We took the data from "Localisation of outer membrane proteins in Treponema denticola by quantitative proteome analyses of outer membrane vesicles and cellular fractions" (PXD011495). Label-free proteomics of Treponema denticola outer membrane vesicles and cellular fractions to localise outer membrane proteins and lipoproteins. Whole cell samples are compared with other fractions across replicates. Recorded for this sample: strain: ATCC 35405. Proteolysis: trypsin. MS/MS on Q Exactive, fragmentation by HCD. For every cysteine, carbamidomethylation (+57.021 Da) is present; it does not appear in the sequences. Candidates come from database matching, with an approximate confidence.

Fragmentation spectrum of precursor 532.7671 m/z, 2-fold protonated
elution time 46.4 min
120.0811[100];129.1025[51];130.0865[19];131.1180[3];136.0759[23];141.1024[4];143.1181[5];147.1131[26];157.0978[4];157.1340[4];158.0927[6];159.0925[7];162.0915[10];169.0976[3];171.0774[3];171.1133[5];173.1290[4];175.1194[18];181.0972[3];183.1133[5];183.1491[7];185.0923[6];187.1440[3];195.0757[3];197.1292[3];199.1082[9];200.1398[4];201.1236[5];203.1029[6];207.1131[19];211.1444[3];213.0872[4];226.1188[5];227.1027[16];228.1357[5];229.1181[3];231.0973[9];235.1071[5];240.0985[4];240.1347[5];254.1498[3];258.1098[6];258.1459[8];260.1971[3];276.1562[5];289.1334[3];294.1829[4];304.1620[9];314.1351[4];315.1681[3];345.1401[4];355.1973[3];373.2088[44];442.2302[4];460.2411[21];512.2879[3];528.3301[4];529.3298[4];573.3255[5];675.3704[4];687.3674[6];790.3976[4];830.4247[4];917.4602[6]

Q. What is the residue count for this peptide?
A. The peptide has 9 residues.

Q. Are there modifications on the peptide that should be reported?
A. Yes, report methylation on E3.

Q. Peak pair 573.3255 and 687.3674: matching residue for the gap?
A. Peak-to-peak difference 114.0419; matches asparagine (N), residue mass 114.0429.

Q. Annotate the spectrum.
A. 147.1131 y(1) +K | 276.1562 y(2) +E | 373.2088 y(3) +P | 460.2411 y(4) +S | 573.3255 y(5) +I | 687.3674 y(6) +N | 830.4247 y(7) +E(me) | 917.4602 y(8) +S | 235.1071 b(2) +FS | 129.1025 y(1)-H2O | 130.0865 y(1)-NH3 | 258.1459 y(2)-H2O | 355.1973 y(3)-H2O | 442.2302 y(4)-H2O | 207.1131 a(2) | 157.0978 SP-CO internal | 173.1290 IS-CO internal | 183.1133 IS-H2O internal | 185.0923 SP internal | 199.1082 PE-CO internal | 200.1398 NI-CO internal | 201.1236 IS internal | 203.1029 SE(me)-CO internal | 213.0872 SE(me)-H2O internal | 227.1027 PE internal | 228.1357 NI internal | 231.0973 SE(me) internal | 240.0985 E(me)N-H2O internal | 258.1098 E(me)N internal | 314.1351 SPE internal | 315.1681 NIS internal | 345.1401 SE(me)N internal | 120.0811 F immonium

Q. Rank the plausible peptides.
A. FSE(me)NISPEK (probable)